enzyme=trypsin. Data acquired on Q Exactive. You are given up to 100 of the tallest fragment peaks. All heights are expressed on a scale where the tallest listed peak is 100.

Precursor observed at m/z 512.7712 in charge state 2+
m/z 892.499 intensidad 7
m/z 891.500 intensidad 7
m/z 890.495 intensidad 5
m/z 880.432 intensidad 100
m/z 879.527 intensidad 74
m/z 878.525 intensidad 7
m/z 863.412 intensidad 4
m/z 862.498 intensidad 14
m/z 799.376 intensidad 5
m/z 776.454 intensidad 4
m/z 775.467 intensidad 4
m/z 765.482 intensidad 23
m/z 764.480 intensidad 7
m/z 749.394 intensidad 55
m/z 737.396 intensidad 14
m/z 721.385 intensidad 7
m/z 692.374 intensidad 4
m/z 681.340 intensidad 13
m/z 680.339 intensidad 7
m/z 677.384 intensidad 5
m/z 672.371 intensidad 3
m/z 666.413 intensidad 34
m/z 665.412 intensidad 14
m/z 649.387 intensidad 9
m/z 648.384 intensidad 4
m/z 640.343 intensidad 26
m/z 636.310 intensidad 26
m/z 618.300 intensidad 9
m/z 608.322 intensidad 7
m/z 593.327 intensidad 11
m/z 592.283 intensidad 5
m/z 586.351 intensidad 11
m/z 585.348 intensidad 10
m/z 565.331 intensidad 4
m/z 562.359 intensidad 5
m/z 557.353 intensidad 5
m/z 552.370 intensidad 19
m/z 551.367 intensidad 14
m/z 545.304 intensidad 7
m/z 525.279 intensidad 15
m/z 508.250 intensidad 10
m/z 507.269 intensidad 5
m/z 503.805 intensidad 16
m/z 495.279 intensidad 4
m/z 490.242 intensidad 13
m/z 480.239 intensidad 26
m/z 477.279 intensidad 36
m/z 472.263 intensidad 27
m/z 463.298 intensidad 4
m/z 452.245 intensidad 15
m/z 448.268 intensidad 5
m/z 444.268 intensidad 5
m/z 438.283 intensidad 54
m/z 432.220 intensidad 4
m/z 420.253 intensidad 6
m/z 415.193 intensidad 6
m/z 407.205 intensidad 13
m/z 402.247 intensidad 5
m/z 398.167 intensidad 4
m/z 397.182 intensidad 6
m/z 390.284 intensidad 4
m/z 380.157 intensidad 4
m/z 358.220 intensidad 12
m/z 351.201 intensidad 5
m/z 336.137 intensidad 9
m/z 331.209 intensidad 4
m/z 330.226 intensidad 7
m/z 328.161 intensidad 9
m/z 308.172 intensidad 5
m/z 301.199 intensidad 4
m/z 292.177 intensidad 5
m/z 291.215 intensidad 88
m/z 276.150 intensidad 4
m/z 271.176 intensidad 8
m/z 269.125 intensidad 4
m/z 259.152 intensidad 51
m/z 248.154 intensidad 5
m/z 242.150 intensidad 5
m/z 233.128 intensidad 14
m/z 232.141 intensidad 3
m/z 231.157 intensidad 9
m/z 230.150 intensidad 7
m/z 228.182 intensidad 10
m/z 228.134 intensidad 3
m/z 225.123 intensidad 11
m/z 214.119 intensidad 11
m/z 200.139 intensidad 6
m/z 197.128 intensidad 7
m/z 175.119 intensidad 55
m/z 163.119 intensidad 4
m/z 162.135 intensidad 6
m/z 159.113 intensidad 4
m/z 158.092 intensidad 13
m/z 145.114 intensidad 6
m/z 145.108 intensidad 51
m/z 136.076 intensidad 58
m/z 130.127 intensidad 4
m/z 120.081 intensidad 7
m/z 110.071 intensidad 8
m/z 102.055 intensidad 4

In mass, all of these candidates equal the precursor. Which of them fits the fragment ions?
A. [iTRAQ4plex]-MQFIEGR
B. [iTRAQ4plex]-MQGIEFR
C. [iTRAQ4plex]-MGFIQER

C. Tally of matched b and y ions: 4 for A, 3 for B and 9 for C.

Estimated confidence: 0.99
Matched peaks:
  175.12 y1 +R
  432.22 y3 +QE
  545.30 y4 +I
  692.37 y5 +F
  749.39 y6 +G
  276.15 b1 +[iTRAQ4plex]-M
  480.24 b3 +GF
  593.33 b4 +I
  721.39 b5 +Q
  158.09 y1-NH3
  415.19 y3-NH3
  248.15 a1
  452.25 a3
  565.33 a4
  102.06 immonium E
  120.08 immonium F
  145.11 whole tag